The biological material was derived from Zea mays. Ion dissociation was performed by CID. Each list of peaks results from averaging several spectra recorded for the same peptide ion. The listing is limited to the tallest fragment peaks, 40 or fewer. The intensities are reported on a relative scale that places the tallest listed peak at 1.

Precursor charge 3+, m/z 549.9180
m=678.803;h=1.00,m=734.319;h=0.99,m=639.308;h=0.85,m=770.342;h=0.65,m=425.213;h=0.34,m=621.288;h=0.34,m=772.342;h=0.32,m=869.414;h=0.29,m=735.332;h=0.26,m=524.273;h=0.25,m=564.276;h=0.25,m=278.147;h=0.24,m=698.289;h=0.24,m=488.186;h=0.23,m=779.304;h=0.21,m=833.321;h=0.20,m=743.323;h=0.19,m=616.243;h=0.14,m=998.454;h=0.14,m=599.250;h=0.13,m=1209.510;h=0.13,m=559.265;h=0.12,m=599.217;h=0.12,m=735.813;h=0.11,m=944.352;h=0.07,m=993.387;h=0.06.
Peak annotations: 278.147 y2 +MK | 425.213 y3 +F | 524.273 y4 +V | 639.308 y5 +D | 770.342 y6 +M | 869.414 y7 +V | 998.454 y8 +E | 621.288 y10^2 +DK | 678.803 y11^2 +N[+0.9840] | 779.304 b6 | 734.319 y12-NH3^2 | 488.186 internal N[+0.9840]DKE
Call: YQN[+0.9840]DKEVMDVFMK [near certain, 98%]
Molecular formula: C72H110N16O24S2
Monoisotopic mass: 1646.7320 Da
Cleavages seen: 9 of 12
Order not fixed by the main ion series: Y1-Q2, D4-K5, M12-K13